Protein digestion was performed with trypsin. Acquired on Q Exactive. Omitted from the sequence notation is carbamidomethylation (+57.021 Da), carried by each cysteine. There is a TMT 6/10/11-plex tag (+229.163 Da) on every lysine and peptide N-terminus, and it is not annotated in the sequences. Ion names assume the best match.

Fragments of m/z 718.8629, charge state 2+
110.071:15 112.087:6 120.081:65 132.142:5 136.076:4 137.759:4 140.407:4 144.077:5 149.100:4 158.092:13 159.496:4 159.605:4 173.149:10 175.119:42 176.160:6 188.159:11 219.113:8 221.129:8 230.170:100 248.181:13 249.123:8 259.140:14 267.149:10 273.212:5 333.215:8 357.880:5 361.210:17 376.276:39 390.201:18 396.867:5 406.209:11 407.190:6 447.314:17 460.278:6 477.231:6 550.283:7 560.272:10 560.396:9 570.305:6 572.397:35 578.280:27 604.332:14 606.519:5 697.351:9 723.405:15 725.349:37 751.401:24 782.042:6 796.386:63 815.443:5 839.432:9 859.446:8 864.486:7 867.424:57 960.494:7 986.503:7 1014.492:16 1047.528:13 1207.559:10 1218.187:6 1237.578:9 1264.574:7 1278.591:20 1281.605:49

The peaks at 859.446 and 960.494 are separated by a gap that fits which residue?
For a gap of 101.048, the match is threonine (T), with residue mass 101.048.

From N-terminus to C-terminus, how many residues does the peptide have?
It contains 10 residues.

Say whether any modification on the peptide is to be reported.
Nope.

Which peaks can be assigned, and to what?
112.087 -> imm(R-NH3); 120.081 -> imm(F); 158.092 -> y1-NH3; 175.119 -> y1; 219.113 -> FA internal; 221.129 -> TF-CO internal; 230.170 -> tag ion; 249.123 -> TF internal; 259.140 -> y2-NH3; 390.201 -> b1; 406.209 -> y3-NH3; 407.190 -> STFA internal; 477.231 -> b2; 550.283 -> a3; 560.272 -> b3-H2O; 570.305 -> y4; 578.280 -> b3; 697.351 -> a4; 725.349 -> b4; 796.386 -> b5; 839.432 -> a6; 859.446 -> y7; 867.424 -> b6; 960.494 -> y8; 986.503 -> a7; 1014.492 -> b7; 1047.528 -> y9

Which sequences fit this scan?
CSTFAAFFTR
Reliability: 0.99

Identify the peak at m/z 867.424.
Ion b6 is the peak at m/z 867.424: the first 6 residues (CSTFAA), charge 1+.

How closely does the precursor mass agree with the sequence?
Calc. m/z 718.8633, error -0.6 ppm.

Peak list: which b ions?
b1, b2, b3, b4, b5, b6 and b7.